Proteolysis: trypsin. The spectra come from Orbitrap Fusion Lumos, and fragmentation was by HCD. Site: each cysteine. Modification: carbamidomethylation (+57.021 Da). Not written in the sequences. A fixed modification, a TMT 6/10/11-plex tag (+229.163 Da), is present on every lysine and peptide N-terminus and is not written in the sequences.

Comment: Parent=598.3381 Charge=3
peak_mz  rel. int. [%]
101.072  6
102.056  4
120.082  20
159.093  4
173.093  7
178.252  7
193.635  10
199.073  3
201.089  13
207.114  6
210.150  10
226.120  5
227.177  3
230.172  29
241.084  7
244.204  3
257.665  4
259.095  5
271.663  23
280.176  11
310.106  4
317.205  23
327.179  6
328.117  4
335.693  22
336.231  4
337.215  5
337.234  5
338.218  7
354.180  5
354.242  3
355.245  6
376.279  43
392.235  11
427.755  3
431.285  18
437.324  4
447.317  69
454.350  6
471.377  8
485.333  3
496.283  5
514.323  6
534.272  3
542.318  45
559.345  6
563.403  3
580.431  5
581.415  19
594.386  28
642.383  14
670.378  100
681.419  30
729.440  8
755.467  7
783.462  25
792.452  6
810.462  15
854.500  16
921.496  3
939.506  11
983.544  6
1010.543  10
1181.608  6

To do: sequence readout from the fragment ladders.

Precursor neutral mass is 1791.992 Da (m/z 598.3381, charge state 3+).

y series, C-terminal residue first, counted from water plus a proton (19.018):
y1 376.279: +357.261 = K(+229.16)
y2 447.317: +71.038 = A
y3 594.386: +147.069 = F
y4 681.419: +87.033 = S
y5 810.462: +129.043 = E
y6 939.506: +129.044 = E
y7 1010.543: +71.037 = A
Subtract the last y ion from the whole peptide (MH+): 782.46 = a gap that this step does not resolve

With a proton (1.007) as the starting point, the b ladder from the N-terminus reads:
b1 317.205: +316.198 = S with the terminal +229.16
b3 542.318: +225.113 = a gap that may be P + Q (this step gives no order)
b4 670.378: +128.060 = Q
b5 783.462: +113.084 = L/I
b6 854.500: +71.038 = A
b7 983.544: +129.044 = E

Result: S[225.113]QLAEESFAK, incomplete where a mass is shown. L stands for leucine or isoleucine, which have the same mass.

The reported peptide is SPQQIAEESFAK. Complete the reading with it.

225.113: PQ, 225.111 by calculation
Peptide mass: 1791.977 Da (calculated).

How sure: secure, 99%
What each peak is: imm Q 101.072, imm E 102.056, imm F 120.082, internal AE-CO 173.093, internal AE 201.089, internal PQ 226.120, intact tag 230.172, internal EE-H2O 241.084, internal EE 259.095, b(1) 317.205, internal PQQ 354.180, y(1) 376.279, y(2) 447.317, a(3) 514.323, b(3) 542.318, y(3) 594.386, a(4) 642.383, b(4) 670.378, y(4) 681.419, a(5) 755.467, b(5) 783.462, y(5)-H2O 792.452, y(5) 810.462, b(6) 854.500, y(6)-H2O 921.496, y(6) 939.506, b(7) 983.544, y(7) 1010.543, b(9)-H2O 1181.608